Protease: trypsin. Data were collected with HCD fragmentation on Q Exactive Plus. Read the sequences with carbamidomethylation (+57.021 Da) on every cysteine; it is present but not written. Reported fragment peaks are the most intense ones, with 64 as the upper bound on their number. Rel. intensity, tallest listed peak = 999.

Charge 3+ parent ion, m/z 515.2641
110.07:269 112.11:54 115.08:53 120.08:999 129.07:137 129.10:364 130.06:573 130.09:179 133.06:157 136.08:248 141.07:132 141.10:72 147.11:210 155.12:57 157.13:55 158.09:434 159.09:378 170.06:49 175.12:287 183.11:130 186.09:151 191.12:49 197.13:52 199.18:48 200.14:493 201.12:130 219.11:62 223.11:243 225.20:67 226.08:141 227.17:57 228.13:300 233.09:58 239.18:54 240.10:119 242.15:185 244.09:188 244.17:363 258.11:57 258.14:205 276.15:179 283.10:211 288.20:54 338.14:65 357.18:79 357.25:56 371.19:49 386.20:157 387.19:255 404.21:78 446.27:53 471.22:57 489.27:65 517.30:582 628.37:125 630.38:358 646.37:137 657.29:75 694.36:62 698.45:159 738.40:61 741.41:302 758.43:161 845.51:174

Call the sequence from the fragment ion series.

Precursor neutral mass is 1542.770 Da (m/z 515.2641, charge state 3+).

y-ion series, C-terminus onward, starting at 19.018 (water plus a proton):
y1 147.11: +128.09 = K
y2 276.15: +129.04 = E
y3 404.21: +128.06 = Q
y4 517.30: +113.09 = L/I
y5 630.38: +113.08 = L/I
y6 758.43: +128.05 = Q
The whole peptide (MH+) lies 785.35 above the last y ion, matching an open gap

b ions read from the N-terminal end; the starting point is a proton (1.007):
b2 228.13: +227.12 = a gap consistent with A + R, or L/I + N, or Q + V
b3 357.18: +129.05 = E
b4 471.22: +114.04 = N
b5 657.29: +186.07 = W

The complement of y 758.43 lies 129.07 from b 657.29: E

What the steps support is {227.12}ENWEQLLQEK; they leave the rest open. Read L as L or I.

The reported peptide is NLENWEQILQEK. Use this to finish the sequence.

Gap 227.12 -> NL (227.127)
Its calculated mass is 1542.768 Da, and the precursor gives 1542.770.

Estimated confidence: 0.99
Identified fragments: 129.10 -> y1-H2O, 130.09 -> y1-NH3, 147.11 -> y1, 159.09 -> immonium W, 200.14 -> a2, 228.13 -> b2, 258.14 -> y2-H2O, 276.15 -> y2, 357.18 -> b3, 371.19 -> int. EQI, 386.20 -> y3-H2O, 387.19 -> y3-NH3, 404.21 -> y3, 471.22 -> b4, 517.30 -> y4, 630.38 -> y5, 657.29 -> b5, 741.41 -> y6-NH3, 758.43 -> y6